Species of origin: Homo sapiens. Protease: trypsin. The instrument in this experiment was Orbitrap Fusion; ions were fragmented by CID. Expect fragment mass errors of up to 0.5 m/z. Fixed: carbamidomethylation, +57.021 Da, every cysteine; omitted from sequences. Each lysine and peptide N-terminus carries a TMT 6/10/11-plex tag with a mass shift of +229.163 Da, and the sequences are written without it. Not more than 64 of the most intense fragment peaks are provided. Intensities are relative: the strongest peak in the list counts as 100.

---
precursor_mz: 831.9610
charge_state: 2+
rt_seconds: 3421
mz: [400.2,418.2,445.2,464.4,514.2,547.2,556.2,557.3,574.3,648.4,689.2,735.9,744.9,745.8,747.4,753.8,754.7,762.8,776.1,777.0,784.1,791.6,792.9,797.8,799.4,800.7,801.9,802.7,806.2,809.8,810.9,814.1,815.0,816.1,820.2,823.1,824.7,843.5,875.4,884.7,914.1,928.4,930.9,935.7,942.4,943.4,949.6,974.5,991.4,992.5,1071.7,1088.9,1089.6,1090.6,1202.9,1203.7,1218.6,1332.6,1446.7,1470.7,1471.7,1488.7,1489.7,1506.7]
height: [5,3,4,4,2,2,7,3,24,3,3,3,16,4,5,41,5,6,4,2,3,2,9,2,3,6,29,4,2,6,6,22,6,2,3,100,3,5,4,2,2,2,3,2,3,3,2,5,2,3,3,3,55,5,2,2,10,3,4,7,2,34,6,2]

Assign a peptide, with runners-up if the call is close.
GIFTVQVDENRR
Certainty: near certain, 99%
Alternative assignments: nothing close

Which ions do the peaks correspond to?
400.2 -> b2, 445.2 -> y3, 547.2 -> b3, 556.2 -> y4-H2O, 574.3 -> y4, 648.4 -> b4, 744.9 -> b11++, 747.4 -> b5, 823.1 -> precursor-H2O++, 875.4 -> b6, 974.5 -> b7, 1071.7 -> b8-H2O, 1089.6 -> b8, 1090.6 -> b8 isotope, 1218.6 -> b9, 1332.6 -> b10, 1470.7 -> b11-H2O, 1488.7 -> b11, 1489.7 -> b11 isotope

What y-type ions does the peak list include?
y3 and y4.